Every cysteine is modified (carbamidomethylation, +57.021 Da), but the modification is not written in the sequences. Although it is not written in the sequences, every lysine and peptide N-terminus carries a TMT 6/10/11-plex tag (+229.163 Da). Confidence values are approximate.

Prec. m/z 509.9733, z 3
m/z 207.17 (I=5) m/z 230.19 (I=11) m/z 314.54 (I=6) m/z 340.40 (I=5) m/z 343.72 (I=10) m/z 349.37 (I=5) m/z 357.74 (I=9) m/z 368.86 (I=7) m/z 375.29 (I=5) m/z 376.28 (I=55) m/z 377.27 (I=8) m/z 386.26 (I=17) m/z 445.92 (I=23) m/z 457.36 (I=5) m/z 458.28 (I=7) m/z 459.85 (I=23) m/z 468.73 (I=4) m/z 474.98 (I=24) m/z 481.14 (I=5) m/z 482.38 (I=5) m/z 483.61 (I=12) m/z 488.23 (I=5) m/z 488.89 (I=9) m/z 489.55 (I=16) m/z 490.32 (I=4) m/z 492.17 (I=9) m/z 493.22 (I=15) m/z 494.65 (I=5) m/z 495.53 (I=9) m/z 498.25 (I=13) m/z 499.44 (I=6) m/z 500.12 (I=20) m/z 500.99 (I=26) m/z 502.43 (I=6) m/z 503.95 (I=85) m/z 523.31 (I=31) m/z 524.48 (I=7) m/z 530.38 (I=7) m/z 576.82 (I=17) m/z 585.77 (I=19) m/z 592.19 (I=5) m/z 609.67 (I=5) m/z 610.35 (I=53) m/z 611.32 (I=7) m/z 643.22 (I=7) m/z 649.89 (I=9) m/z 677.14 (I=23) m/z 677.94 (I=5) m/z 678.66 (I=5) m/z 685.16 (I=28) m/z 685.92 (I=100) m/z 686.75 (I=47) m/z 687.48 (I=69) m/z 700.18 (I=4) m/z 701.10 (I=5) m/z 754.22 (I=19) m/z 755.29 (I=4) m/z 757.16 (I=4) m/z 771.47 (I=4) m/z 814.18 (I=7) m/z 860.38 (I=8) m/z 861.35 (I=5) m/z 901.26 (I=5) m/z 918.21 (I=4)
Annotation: 376.28 is y1 | 523.31 is y2 | 610.35 is y3 | 357.74 is b4²⁺ | 771.47 is b5 | 459.85 is b6²⁺ | 576.82 is b8²⁺ | 482.38 is b2-NH3 | 386.26 is b1 or b5²⁺ | 377.27 is y1+i | 524.48 is y2+i | 611.32 is y3+i
First choice: RIQSGFSFK (prob. 0.99)
Modified residues: only the fixed ones
Theoretical neutral mass: 1526.8975 Da
Mass error: +0.4 ppm
Intensity explained: 24%
Backbone bonds with an ion: 5 of 8
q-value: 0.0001
Measured neutral mass: 1526.898 Da
Stretches of unproven order: R1-S4

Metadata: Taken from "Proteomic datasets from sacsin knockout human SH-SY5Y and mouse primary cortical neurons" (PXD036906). Organism: Mus musculus. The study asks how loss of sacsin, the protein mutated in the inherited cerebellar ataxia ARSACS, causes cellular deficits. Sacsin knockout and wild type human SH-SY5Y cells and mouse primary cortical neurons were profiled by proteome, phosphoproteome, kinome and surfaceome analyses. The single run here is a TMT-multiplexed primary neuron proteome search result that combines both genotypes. The protease here was trypsin. The experiment used CID for fragmentation. Expect fragment mass errors of up to 0.5 m/z.